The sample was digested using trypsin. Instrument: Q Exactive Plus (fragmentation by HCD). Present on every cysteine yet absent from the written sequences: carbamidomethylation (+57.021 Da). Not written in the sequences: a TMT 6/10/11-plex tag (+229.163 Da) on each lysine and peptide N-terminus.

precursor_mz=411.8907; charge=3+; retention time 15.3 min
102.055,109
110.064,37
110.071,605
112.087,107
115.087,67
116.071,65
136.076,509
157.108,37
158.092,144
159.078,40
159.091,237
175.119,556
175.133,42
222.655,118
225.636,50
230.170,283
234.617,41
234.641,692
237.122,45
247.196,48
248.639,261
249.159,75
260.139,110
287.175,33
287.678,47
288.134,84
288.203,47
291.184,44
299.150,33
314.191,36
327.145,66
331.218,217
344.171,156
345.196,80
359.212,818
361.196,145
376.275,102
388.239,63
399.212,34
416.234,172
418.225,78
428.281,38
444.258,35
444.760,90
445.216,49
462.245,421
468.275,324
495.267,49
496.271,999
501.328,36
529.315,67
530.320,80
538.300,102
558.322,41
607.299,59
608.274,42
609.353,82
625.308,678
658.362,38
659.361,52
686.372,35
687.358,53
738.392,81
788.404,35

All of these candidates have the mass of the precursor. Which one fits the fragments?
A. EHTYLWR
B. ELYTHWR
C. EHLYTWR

Answer: C

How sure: high
Labelled peaks:
y1 175.119
y2 361.196
y3 462.245
y4 625.308
y5 738.392
b1 359.212
b2 496.271
b2^2 248.639
b3 609.353
y1-H2O 157.108
y1-NH3 158.092
y2-NH3 344.171
y3-NH3 445.216
y4-H2O 607.299
a1 331.218
a2 468.275
TW-CO internal 260.139
TW internal 288.134
imm E 102.055
imm H 110.071
imm R-NH3 112.087
imm Y 136.076
imm W 159.091
intact tag 230.170